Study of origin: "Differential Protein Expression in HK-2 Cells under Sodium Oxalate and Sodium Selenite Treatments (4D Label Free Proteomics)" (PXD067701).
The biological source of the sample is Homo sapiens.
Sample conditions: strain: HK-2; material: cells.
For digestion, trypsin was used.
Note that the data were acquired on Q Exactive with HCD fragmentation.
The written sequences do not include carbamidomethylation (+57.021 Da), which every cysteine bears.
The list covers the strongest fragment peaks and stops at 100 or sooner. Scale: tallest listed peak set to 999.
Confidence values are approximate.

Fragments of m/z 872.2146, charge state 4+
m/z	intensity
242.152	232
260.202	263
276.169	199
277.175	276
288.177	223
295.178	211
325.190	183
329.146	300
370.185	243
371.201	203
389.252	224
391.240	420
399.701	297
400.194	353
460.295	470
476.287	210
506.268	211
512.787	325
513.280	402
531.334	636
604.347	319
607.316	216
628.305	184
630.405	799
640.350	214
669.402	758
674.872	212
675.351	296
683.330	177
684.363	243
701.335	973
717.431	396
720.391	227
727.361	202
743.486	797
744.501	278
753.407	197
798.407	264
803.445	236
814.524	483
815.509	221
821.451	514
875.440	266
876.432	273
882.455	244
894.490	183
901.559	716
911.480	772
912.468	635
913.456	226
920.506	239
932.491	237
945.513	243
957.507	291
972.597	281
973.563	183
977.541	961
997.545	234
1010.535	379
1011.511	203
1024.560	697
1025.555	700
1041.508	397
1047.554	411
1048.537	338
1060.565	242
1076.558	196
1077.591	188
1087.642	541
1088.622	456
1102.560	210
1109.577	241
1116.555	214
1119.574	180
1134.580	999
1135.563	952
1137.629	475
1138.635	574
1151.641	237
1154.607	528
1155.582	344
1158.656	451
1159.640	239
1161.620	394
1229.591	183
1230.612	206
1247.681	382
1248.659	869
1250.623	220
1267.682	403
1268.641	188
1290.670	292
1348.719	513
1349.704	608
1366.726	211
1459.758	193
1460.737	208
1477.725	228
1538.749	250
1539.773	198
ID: AQEALDAVSTLEEGHAQYLTSLADASALVAALTR
Est. probability: 90%
Mods: none | Molecular formula: C150H245N41O54 | Theoretical neutral mass: 3484.7686 Da | Error: +17.4 ppm | Intensity explained: 21% | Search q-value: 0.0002 | Protein: Huntingtin-interacting protein 1-related protein (HIP1R, O75146) | Taxon: Homo sapiens | Measured neutral mass: 3484.829 Da | Residues the ladder does not order: A1-E3, A7-V8, S9-E12, E13-L22, T33-R34
Identified fragments: {"y2": 276.169, "y3": 389.252, "y4": 460.295, "y5": 531.334, "y6": 630.405, "y7": 743.486, "y8": 814.524, "y9": 901.559, "y10": 972.597, "y11": 1087.642, "y12": 1158.656, "y22+++": 753.407, "b3": 329.146, "b4": 400.194, "b5": 513.280, "b6": 628.305, "b8": 798.407, "b22-H2O++": 1155.582}